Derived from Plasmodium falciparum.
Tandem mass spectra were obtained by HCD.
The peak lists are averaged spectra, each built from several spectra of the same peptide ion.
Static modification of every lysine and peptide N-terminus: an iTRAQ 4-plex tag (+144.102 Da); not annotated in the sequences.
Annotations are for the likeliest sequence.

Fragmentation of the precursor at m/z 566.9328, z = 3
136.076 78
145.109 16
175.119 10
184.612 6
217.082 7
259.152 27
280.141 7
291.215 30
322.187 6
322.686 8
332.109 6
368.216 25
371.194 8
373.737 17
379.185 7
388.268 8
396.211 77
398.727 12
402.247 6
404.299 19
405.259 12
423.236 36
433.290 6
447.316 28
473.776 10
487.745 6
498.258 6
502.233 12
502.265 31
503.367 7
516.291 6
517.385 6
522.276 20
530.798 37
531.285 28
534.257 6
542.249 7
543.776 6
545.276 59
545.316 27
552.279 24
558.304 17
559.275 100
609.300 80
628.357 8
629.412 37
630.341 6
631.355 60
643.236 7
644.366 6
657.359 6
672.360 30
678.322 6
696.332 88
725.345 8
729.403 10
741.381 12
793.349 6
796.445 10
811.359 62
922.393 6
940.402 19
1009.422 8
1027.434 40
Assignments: immonium Y (136.076), whole tag (145.109), y1 (175.119), internal SE (217.082), b1 (259.152), b3(2+) (280.141), y2 (322.187), internal SED (332.109), a2 (368.216), b5-H2O(2+) (371.194), b2-NH3 (379.185), b2 (396.211), y3 (423.236), b7(2+) (502.233), a3 (531.285), b3-NH3 (542.249), y4 (552.279), b3 (559.275), y5 (609.300), a4 (644.366), b4 (672.360), y6-H2O (678.322), y6 (696.332), b5-H2O (741.381), y7-H2O (793.349), y7 (811.359), y8-H2O (922.393), y8 (940.402), y9-H2O (1009.422), y9 (1027.434)
Peptide matches:
* NHYISEDSGETFR, near certain, 99%
Molecular formula: C70[13C]3H107N20[15N]O26; Order not shown by the fragments: none